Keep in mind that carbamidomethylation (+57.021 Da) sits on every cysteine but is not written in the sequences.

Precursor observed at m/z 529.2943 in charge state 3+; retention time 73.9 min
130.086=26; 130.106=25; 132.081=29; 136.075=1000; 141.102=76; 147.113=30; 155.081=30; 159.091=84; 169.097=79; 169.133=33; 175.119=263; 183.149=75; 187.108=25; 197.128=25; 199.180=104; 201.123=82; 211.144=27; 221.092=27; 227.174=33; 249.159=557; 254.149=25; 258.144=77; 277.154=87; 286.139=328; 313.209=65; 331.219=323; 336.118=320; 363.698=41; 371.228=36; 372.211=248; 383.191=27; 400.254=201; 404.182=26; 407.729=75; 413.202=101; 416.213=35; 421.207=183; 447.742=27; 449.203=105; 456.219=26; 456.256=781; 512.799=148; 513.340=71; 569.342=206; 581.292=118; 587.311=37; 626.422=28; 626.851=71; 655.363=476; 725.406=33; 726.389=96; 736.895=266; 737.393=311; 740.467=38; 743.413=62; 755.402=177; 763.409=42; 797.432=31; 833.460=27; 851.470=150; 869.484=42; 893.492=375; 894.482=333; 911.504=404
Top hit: IYGDIIPAPLSDRR (99%)
Modifications: none
Molecular formula: C71H116N20O21
Calculated monoisotopic mass: 1584.8624 Da
Precursor error: -0.8 ppm
Bond coverage: 10 of 13
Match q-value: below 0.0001
Protein match: Succinate-semialdehyde dehydrogenase (KK1_014481, A0A151SW95)
Protein's organism: Cajanus cajan
Neutral mass: 1584.861 Da
Peak assignments: imm(Y) = 136.075 | internal PA-CO = 141.102 | internal PA = 169.097 | y1 = 175.119 | internal IP-CO = 183.149 | internal II-CO = 199.180 | internal LS = 201.123 | internal IP = 211.144 | internal YG = 221.092 | internal II = 227.174 | a2 = 249.159 | b2 = 277.154 | internal GDI = 286.139 | y2-H2O = 313.209 | y2 = 331.219 | internal YGD = 336.118 | y6-NH3(2+) = 363.698 | y6(2+) = 372.211 | y7(2+) = 407.729 | internal PLSD = 413.202 | a4 = 421.207 | y8-NH3(2+) = 447.742 | b4 = 449.203 | y8(2+) = 456.256 | y9(2+) = 512.799 | y10(2+) = 569.342 | internal PAPLSD = 581.292 | y11(2+) = 626.851 | y12(2+) = 655.363 | y6-H2O = 725.406 | y6-NH3 = 726.389 | y13(2+) = 736.895 | y13(2+)+i = 737.393 | y6 = 743.413 | y7-NH3 = 797.432 | y8-H2O = 893.492 | y8-NH3 = 894.482 | y8 = 911.504

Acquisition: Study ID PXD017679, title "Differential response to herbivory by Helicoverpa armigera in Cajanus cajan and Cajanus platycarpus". Source organism: Cajanus cajan. Conditions of this sample: material: leaf. Proteins were subjected to digestion with trypsin. Data were collected on Q Exactive HF.